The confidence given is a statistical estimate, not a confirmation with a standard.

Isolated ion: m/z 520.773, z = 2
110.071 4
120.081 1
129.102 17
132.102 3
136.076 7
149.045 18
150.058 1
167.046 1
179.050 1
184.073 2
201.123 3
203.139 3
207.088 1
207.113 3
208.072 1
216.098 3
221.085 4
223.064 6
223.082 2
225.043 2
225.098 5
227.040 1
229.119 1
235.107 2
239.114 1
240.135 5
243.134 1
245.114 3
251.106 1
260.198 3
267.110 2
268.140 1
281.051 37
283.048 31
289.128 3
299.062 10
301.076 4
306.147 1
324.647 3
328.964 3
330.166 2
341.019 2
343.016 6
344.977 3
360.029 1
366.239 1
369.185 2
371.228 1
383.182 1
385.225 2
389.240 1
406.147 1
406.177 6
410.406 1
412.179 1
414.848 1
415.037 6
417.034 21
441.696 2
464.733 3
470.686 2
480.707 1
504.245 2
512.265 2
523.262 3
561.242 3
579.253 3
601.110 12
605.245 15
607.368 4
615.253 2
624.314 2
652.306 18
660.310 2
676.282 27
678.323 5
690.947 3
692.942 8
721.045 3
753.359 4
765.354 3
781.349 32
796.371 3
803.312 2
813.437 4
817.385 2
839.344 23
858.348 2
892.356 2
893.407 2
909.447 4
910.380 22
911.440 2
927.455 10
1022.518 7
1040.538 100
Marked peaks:
132.102 → y1 +I
260.198 → y2 +K
389.240 → y3 +E
268.140 → b2 +[Gln->pyro-Glu]-QR
369.185 → b3 +T
523.262 → b5 +PG
652.306 → b6 +E
781.349 → b7 +E
909.447 → b8 +K
371.228 → y3-H2O
624.314 → a6
753.359 → a7
512.265 → precursor-NH3^2
1040.538 → precursor
Call: [Gln->pyro-Glu]-QRTPGEEKI (90%)
Modified residues: cyclisation to pyroglutamate on the N-terminus
Calculated monoisotopic mass: 1039.5298 Da
Cleavages seen: 6 of 8
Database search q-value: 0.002
From protein: RNA-binding protein FXR1 (FXR1, P51114)
Position in protein: 595-603
Measured neutral mass: 1039.531 Da
Order taken from the database: Q1-R2, P4-G5
Probable co-eluting peptide: SHDQHAYAL [z=2] - y2 203.139, b2 225.098, b5 605.245, b6 676.282, y7 817.385, b7 839.344, b8 910.380

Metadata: In terms of species, the sample is from Homo sapiens. Digestion protocol: none (no protease). Measurements were performed with Orbitrap Ascend as the instrument.